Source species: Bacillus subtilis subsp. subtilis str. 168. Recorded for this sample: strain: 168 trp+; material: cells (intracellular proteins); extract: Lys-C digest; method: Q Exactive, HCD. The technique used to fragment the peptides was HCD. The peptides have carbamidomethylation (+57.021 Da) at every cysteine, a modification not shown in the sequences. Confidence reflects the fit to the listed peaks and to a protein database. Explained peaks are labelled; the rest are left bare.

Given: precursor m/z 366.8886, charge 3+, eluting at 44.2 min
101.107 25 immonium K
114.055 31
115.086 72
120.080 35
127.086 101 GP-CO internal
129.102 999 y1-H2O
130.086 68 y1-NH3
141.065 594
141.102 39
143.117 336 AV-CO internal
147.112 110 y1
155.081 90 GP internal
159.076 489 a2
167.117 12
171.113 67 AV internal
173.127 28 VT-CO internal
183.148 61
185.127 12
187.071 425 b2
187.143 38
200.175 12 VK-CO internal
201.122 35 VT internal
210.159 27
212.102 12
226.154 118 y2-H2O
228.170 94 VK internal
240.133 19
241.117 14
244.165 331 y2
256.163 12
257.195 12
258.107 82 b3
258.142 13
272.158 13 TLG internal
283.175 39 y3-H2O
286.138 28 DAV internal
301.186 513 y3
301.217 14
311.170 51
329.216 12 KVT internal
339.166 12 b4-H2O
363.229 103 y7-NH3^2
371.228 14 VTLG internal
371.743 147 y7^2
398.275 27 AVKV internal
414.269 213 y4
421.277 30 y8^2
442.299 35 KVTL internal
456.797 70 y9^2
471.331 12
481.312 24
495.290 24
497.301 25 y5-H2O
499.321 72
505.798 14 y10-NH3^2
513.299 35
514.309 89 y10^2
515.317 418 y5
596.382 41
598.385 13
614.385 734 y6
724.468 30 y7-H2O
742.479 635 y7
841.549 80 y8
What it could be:
  ADAVKVTLGPK 99%
Chemical formula: C49H87N13O15 | Monoisotopic mass: 1097.6445 Da | Precursor mass error: -0.4 ppm | Intensity explained: 84% | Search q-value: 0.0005 | Protein: Chaperonin GroEL (groEL, P28598) | Protein positions: 23-33 | Taxon: Bacillus subtilis | Observed mass: 1097.644 Da | Specificity: one end was not made by the enzyme